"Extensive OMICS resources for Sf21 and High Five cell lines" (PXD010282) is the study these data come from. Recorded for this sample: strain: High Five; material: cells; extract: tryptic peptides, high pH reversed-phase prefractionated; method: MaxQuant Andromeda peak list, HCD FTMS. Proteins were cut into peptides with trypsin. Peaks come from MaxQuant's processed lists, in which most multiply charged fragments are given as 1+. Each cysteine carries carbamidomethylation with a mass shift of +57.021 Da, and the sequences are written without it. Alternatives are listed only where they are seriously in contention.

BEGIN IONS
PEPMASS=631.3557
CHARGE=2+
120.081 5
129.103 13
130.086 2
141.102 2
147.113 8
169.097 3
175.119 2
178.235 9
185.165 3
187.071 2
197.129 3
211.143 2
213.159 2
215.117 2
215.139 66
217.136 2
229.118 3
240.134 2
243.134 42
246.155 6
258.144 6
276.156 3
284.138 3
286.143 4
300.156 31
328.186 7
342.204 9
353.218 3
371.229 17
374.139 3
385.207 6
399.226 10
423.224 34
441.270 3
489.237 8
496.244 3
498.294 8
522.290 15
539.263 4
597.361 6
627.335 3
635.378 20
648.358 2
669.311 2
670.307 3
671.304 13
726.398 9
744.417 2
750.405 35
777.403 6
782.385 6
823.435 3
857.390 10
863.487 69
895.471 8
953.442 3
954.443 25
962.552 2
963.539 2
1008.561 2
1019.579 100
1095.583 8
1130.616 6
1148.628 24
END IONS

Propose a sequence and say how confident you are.
LEGVIDLVFEK - 99%

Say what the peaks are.
1019.579 y9
863.487 y7
215.139 a2
243.134 b2
750.405 y6
423.224 y3
300.156 b3
1148.628 y10
635.378 y5
371.229 a4
522.290 y4
129.103 y1-H2O
399.226 b4
342.204 internal IDL
147.113 y1
328.186 internal VID
385.207 internal GVID
1130.616 y10-H2O
258.144 y2-H2O
120.081 imm F
286.143 internal EGV
441.270 internal VIDL
229.118 internal ID
276.156 y2
627.335 b6
185.165 internal VI-CO
187.071 internal EG
213.159 internal VI
130.086 y1-NH3
962.552 y8

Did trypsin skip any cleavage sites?
Count: 0.